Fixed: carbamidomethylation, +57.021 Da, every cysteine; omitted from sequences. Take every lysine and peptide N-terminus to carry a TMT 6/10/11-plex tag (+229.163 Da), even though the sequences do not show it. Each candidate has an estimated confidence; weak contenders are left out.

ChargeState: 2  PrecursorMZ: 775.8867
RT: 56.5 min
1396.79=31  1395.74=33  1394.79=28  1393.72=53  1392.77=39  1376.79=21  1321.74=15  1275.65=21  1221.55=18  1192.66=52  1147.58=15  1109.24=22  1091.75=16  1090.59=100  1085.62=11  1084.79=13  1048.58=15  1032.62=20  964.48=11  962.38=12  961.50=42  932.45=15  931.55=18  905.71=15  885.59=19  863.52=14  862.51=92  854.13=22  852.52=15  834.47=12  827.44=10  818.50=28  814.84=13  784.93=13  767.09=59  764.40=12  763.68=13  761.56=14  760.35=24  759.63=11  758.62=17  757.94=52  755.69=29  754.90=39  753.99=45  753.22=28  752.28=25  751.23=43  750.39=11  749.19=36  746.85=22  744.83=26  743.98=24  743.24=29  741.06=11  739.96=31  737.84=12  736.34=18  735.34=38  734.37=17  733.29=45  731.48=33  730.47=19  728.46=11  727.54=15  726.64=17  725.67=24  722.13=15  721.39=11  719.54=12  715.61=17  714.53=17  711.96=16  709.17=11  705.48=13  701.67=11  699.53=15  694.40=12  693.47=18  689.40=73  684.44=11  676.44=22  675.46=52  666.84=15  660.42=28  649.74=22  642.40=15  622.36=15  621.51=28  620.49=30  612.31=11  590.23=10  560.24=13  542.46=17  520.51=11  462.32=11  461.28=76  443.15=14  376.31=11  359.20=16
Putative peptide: ECTLEVEGQTR
ID confidence: 99%
Lower-ranked matches: none
Modifications: only the fixed ones; Calculated monoisotopic mass: 1549.7609 Da; Precursor mass error: -1.3 ppm; Protein: Vacuolar protein sorting-associated protein 8 homolog (Vps8, Q0P5W1); Protein positions: 1292-1302
Explained peaks: b1 (359.20), y4 (461.28), y4 isotope (462.32), y5 (590.23), b3 (620.49), y6 (689.40), a4 (705.48), b4 (733.29), b4 isotope (734.37), p-H2O++ (767.09), y7 (818.50), b5 (862.51), b5 isotope (863.52), y8 (931.55), b6 (961.50), b6 isotope (962.38), y9 (1032.62), b7 (1090.59), b7 isotope (1091.75), b8 (1147.58), y10 (1192.66), b9 (1275.65), b10 (1376.79)

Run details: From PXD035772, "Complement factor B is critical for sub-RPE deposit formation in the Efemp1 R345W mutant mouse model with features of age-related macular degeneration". Species of origin: Mus musculus. The study tests whether alternative complement pathway factor B (Cfb) is needed for sub-RPE deposit formation in Efemp1 R345W knock-in mice, a model with features of age-related macular degeneration. Eye proteomes from aged mice of different genotypes were compared by TMT11 multiplexed quantitative proteomics. All runs are fractions of one pooled labelled sample. The proteins had been digested by trypsin. The spectra come from Orbitrap Fusion Lumos, and fragmentation was by CID. Fragment tolerance: 0.5 m/z.